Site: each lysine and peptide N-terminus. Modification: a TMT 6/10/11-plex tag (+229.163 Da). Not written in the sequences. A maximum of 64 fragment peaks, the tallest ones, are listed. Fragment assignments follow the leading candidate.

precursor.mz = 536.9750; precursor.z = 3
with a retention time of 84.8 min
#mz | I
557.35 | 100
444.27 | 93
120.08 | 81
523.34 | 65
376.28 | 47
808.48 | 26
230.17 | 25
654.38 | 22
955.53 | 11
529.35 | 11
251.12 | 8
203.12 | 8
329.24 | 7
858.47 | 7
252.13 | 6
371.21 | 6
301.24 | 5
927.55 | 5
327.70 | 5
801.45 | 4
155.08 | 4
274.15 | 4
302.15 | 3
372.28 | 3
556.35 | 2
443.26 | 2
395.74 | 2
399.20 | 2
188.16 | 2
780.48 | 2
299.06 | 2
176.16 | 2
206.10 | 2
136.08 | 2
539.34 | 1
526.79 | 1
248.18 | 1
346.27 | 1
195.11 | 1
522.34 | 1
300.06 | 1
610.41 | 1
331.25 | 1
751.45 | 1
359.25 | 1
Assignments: 376.28 = y1 +K | 523.34 = y2 +F | 801.45 = y4 +FM | 858.47 = y5 +G | 526.79 = y7 2+ +PP | 329.24 = b1 +V | 444.27 = b2 +D | 557.35 = b3 +L | 751.45 = b5 +PP | 808.48 = b6 +G | 359.25 = y1-NH3 | 539.34 = b3-H2O | 301.24 = a1 | 529.35 = a3 | 780.48 = a6 | 155.08 = PG internal | 195.11 = PP internal | 252.13 = PPG internal | 302.15 = PGF internal | 399.20 = PPGF internal | 120.08 = immonium F | 230.17 = intact tag
Interpretation: VDLPPGFMFK
Reliability: very strong, 99%
Molecular formula: C72[13C]8H123N13[15N]2O17S
Error: -7.4 ppm
Share of listed intensity explained: 84%
Protein match: Myc box-dependent-interacting protein 1 (BIN1, A0A3Q2KPL5)
Residues: 516-525
Measured neutral mass: 1607.903 Da
Order taken from the database: F7-M8

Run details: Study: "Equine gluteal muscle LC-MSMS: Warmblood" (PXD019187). Organism(s): Equus caballus. The sample: strain: Warmblood; material: gluteus medius muscle; mixed groups: myofibrillar myopathy and control horses in one TMT10 set; extract: RIPA buffer protein extract, tryptic peptides. Cleaved with trypsin. Source instrument: Q Exactive HF.